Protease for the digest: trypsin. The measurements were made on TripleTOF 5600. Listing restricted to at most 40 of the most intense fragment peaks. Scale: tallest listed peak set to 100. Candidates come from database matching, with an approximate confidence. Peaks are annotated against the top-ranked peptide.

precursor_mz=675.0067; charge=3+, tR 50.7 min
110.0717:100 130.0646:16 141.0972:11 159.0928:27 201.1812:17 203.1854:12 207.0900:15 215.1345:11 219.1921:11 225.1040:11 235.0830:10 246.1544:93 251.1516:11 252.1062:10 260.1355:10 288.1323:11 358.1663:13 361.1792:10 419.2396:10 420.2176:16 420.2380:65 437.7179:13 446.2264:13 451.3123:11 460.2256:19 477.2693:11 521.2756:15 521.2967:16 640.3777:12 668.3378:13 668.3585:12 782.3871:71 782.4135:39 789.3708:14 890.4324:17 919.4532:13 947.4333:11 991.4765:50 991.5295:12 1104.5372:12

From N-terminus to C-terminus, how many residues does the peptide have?
A total of 14 residues.

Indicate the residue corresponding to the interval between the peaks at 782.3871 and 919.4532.
Observed difference: 137.0661. Matching residue: histidine (H). Residue mass: 137.0589.

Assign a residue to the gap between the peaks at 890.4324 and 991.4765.
The peaks are 101.0441 apart, matching threonine (T) with residue mass 101.0477.

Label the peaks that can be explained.
110.0717: imm(H), 246.1544: y(2), 782.3871: b(4), 420.2380: b(1), 991.4765: y(8), 159.0928: imm(W), 460.2256: b(5)^2, 890.4324: y(7), 521.2756: b(2), 789.3708: y(6), 919.4532: b(5), 668.3585: b(3), 288.1323: int TW, 252.1062: int NH, 260.1355: int TW-CO, 361.1792: y(3)

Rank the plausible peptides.
(+304.21)-DTFNHLTTWLEDAR - confident, 99%